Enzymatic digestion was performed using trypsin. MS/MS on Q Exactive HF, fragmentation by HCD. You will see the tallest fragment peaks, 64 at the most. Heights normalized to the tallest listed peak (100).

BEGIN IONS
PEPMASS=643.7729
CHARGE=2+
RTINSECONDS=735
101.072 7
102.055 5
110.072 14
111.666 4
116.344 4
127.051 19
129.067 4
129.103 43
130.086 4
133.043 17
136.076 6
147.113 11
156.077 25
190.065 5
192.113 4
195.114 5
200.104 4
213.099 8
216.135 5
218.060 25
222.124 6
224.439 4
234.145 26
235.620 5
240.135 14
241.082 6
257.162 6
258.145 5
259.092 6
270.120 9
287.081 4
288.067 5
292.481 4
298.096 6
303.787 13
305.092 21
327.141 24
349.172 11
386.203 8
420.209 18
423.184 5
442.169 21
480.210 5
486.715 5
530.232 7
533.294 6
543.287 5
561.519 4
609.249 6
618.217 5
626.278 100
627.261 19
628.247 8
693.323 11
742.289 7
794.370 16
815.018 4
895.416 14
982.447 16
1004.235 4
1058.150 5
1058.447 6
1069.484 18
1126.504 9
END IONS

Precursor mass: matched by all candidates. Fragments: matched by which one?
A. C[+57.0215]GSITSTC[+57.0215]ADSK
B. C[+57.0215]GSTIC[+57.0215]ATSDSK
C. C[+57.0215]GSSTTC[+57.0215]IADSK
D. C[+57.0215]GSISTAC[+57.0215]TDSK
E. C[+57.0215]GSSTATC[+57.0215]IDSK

C, that is, C[+57.0215]GSSTTC[+57.0215]IADSK. Matched ions (b and y): 9 for A, 8 for B, 13 for C, 8 for D and 10 for E.

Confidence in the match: 99%
Identified fragments: 147.11: y1, 234.15: y2, 349.17: y3, 420.21: y4, 533.29: y5, 693.32: y6, 794.37: y7, 895.42: y8, 982.45: y9, 1069.48: y10, 1126.50: y11, 218.06: b2, 305.09: b3, 129.10: y1-H2O, 130.09: y1-NH3, 216.14: y2-H2O, 287.08: b3-H2O, 133.04: a1, 190.07: a2